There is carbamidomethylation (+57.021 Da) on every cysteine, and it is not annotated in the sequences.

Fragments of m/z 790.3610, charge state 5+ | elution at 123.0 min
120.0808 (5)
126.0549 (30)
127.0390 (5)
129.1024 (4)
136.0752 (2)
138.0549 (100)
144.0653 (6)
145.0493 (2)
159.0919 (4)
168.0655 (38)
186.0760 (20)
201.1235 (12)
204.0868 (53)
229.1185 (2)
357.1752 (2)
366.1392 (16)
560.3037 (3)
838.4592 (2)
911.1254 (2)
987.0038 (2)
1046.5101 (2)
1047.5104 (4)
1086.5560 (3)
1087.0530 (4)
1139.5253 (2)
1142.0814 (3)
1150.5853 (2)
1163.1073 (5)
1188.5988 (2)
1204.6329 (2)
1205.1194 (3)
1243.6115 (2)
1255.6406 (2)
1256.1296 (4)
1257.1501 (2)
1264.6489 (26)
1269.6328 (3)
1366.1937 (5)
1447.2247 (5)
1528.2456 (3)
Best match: no confident match
Observed mass: 3946.769 Da

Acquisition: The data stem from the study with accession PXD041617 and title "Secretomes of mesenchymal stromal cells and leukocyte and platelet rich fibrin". Sample organism: Homo sapiens. The sample: material: L-PRF conditioned medium; extract: conditioned medium, 3 kDa ultrafiltration. Proteins were subjected to digestion with trypsin. Run on LTQ Orbitrap Elite, fragmented with HCD.